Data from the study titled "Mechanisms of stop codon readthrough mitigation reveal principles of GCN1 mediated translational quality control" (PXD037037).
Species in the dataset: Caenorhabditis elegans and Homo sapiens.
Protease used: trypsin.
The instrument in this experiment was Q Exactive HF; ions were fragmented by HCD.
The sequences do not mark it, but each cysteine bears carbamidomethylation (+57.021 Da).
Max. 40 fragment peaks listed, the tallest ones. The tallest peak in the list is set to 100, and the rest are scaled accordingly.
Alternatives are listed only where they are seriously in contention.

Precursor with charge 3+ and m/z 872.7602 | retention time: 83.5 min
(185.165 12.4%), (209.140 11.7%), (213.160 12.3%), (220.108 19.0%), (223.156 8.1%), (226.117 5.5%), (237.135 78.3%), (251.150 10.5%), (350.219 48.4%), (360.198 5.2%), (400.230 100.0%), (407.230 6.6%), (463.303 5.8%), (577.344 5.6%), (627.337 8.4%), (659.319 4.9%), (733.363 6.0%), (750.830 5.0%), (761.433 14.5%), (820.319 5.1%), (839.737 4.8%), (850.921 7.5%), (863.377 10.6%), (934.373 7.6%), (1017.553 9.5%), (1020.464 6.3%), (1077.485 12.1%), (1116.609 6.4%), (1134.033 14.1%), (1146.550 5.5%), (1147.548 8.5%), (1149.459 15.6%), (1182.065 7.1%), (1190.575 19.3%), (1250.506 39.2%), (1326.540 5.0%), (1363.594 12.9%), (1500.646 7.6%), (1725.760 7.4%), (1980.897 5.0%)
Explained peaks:
400.230,y3
659.319,y6
934.373,y8
1149.459,y10
1250.506,y11
1363.594,y12
1500.646,y13
750.830,y13²⁺
1725.760,y15
863.377,y15²⁺
1020.464,y18²⁺
1077.485,y19²⁺
1134.033,y20²⁺
1190.575,y21²⁺
839.737,y22³⁺
237.135,b2
350.219,b3
463.303,b4
577.344,b5
1116.609,b10
627.337,b11²⁺
1182.065,y21-NH3²⁺
209.140,a2
223.156,int HL-CO
226.117,int PQ
251.150,int HL
Rank 1: VHLLNLNSPQHITSQN[Deamidated]CSGDPQR (likely, 80%)